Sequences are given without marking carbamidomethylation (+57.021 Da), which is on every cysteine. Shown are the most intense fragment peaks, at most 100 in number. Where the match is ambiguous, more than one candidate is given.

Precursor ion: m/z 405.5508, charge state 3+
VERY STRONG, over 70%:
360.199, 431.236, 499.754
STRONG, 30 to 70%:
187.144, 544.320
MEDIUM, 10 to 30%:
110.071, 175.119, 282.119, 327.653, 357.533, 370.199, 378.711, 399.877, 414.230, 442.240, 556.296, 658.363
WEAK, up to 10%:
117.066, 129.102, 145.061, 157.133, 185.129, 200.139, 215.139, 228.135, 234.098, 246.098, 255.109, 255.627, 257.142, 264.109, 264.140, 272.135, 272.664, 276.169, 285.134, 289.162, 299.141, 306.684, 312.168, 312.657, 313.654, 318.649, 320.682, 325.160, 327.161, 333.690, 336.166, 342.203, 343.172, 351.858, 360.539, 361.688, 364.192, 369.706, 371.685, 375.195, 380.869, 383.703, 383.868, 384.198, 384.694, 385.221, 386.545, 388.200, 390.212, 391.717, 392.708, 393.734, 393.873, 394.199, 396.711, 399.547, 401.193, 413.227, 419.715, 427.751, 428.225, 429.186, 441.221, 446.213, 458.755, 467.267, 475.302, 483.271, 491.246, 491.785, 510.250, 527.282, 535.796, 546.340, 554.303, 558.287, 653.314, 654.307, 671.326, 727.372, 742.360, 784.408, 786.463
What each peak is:
- y1+ +R, 175.119
- y2+ +N, 289.162
- y3+ +A, 360.199
- y4+ +A, 431.236
- y5+ +L, 544.320
- y5++, 272.664
- y6+ +N, 658.363
- y7+ +K, 786.463
- y7++, 393.734
- y8++ +F, 467.267
- y9++ +H, 535.796
- y9+++, 357.533
- y10+++ +S, 386.545
- b2+ +GS, 145.061
- b3+ +H, 282.119
- b4+ +F, 429.186
- b6+ +KN, 671.326
- b6++, 336.166
- b7+ +L, 784.408
- b7++, 392.708
- b8++ +A, 428.225
- y2-NH3+, 272.135
- y3-NH3+, 343.172
- y4-H2O+, 413.227
- y7-NH3++, 385.221
- y8-NH3++, 458.755
- y9-NH3++, 527.282
- b3-H2O+, 264.109
- b6-H2O+, 653.314
- b6-H2O++, 327.161
- b6-NH3++, 327.653
- b7-H2O++, 383.703
- b7-NH3++, 384.198
- b8-NH3++, 419.715
- a2+, 117.066
- a4+, 401.193
- prec-H2O+++, 399.547
- prec-NH3+++, 399.877
- int. LA-CO, 157.133
- int. LA, 185.129
- int. NL-CO, 200.139
- int. NL, 228.135
- int. HF-CO, 257.142
- int. FK, 276.169
- int. HF, 285.134
- int. FKN, 390.212
- H immonium, 110.071
Best match: GSHFKNLAANR - 99%
Elemental formula: C52H83N19O15; Calculated mass: 1213.6316 Da; Mass error: -0.8 ppm; Matched intensity: 55%; Bond coverage: 10 of 10; Measured neutral mass: 1213.631 Da; Residues whose order the peaks leave open: none

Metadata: The sample: run type: standard. Fragmentation method: HCD. No biological sample was used; the peptides were synthesised.